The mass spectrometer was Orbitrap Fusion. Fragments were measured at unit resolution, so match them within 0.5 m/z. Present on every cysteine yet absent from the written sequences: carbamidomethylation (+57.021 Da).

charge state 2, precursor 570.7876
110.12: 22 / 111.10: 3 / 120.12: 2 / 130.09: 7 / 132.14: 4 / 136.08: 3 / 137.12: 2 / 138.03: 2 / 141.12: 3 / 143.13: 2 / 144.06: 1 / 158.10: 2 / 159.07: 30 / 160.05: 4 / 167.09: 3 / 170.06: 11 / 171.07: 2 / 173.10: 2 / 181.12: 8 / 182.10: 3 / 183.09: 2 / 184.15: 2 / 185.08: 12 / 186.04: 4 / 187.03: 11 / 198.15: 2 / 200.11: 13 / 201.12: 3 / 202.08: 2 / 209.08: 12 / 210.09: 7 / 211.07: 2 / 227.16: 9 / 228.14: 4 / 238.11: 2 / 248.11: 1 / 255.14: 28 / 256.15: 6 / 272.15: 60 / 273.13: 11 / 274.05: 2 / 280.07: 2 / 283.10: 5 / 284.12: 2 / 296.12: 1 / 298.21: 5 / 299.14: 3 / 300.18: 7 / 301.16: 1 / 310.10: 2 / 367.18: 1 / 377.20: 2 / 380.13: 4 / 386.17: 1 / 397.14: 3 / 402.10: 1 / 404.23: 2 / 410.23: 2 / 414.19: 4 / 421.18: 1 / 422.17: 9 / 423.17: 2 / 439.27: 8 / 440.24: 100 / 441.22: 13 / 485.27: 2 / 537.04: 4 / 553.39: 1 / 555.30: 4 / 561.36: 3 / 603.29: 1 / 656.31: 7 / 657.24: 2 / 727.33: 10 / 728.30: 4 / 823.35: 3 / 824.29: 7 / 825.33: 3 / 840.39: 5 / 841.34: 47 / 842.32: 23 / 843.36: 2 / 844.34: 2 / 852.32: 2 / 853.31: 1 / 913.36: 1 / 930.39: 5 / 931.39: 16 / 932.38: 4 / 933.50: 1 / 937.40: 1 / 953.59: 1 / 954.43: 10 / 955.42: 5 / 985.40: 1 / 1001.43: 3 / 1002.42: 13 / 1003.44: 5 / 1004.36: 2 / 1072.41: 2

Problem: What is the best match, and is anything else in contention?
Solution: WINATDPSAR[+10.0083] (very high)

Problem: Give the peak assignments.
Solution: 167.09 -> y1-H2O; 185.08 -> y1; 238.11 -> y2-H2O; 256.15 -> y2; 272.15 -> a2; 300.18 -> b2; 397.14 -> b3-NH3; 414.19 -> b3; 422.17 -> y4-H2O; 440.24 -> y4; 441.22 -> y4 iso1; 555.30 -> y5; 656.31 -> y6; 657.24 -> y6 iso1; 727.33 -> y7; 728.30 -> y7 iso1; 823.35 -> y8-H2O; 824.29 -> y8-NH3; 825.33 -> y8-NH3 iso1; 841.34 -> y8; 842.32 -> y8 iso1; 954.43 -> y9; 955.42 -> y9 iso1